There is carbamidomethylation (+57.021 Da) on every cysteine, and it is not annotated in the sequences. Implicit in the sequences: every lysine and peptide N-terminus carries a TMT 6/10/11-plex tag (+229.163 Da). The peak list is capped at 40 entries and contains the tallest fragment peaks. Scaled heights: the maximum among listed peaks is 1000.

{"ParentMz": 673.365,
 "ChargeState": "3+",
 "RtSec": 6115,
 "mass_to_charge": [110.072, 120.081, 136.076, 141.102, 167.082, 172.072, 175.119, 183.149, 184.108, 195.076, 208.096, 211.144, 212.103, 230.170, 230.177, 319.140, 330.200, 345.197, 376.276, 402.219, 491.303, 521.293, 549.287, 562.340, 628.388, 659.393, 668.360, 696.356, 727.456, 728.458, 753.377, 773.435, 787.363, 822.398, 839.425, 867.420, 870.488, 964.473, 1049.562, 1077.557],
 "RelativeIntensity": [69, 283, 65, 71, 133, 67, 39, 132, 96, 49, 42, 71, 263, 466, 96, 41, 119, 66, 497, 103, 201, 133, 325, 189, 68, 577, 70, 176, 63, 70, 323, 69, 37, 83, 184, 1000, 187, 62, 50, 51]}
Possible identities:
1) DGFFGNPLAPNPADK (confidence 99%)
Modified residues: only the fixed ones | Chemical formula: C87[13C]8H142N20[15N]2O26 | Calculated monoisotopic mass: 2017.0675 Da | Protein match: Laminin subunit gamma-1 (LAMC1, P11047) | Position in protein: 866-880
Marked peaks: 120.081 Imm-F; 172.072 int GN; 183.149 int PL-CO; 184.108 int NP-CO; 211.144 int PL; 212.103 int NP; 230.170 tag ion; 319.140 int FGN; 330.200 y4++; 345.197 b1; 376.276 y1; 402.219 b2; 491.303 y2; 521.293 a3; 549.287 b3; 562.340 y3; 659.393 y4; 668.360 a4; 696.356 b4; 753.377 b5; 773.435 y5; 839.425 a6; 867.420 b6; 870.488 y6; 964.473 b7; 1049.562 a8; 1077.557 b8

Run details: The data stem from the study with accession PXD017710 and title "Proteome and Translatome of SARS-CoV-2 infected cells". Source species: Homo sapiens. Sample conditions: run type: fraction series; material: cells; fraction: 5. The proteins had been digested by trypsin. MS instrument: Q Exactive HF | fragmentation: HCD.